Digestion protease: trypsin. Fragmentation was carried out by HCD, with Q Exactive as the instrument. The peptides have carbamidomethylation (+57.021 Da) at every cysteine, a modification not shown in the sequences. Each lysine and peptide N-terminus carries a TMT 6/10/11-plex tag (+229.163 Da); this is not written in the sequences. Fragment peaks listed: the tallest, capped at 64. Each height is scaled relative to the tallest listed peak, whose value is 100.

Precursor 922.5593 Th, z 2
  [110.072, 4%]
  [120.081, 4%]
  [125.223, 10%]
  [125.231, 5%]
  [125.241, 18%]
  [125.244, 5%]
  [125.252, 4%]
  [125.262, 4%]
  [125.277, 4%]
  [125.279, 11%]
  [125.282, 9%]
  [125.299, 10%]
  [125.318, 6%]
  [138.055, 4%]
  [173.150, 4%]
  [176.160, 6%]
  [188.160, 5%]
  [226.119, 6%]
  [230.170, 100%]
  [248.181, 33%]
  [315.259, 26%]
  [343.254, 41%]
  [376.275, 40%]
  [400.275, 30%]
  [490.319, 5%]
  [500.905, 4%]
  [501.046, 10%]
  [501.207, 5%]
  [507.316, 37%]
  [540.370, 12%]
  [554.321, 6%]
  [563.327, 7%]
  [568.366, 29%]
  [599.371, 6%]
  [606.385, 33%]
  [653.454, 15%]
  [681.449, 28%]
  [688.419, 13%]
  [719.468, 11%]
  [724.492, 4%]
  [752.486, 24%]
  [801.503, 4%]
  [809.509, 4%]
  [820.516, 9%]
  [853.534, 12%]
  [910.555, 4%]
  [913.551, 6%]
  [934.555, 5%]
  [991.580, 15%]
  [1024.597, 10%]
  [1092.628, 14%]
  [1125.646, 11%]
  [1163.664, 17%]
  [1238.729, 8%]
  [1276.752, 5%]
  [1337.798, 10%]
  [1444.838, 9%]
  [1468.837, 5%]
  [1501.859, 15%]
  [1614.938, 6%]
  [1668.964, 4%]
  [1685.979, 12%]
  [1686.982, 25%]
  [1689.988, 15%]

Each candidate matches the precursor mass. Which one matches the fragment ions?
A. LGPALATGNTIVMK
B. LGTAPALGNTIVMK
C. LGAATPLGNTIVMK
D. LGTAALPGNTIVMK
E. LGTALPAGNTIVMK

A (LGPALATGNTIVMK). b and y ion matches: 24 for A, 18 for B, 18 for C, 18 for D and 18 for E.

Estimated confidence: secure, 99%
Fragment annotation:
- 226.12: internal GPA
- 230.17: whole tag
- 315.26: a(1)
- 343.25: b(1)
- 376.28: y(1)
- 400.28: b(2)
- 507.32: y(2)
- 540.37: a(4)
- 568.37: b(4)
- 606.39: y(3)
- 653.45: a(5)
- 681.45: b(5)
- 719.47: y(4)
- 724.49: a(6)
- 752.49: b(6)
- 820.52: y(5)
- 853.53: b(7)
- 910.56: b(8)
- 913.55: p-H2O++
- 934.56: y(6)
- 991.58: y(7)
- 1024.60: b(9)
- 1092.63: y(8)
- 1125.65: b(10)
- 1163.66: y(9)
- 1238.73: b(11)
- 1276.75: y(10)
- 1337.80: b(12)
- 1444.84: y(12)
- 1468.84: b(13)
- 1501.86: y(13)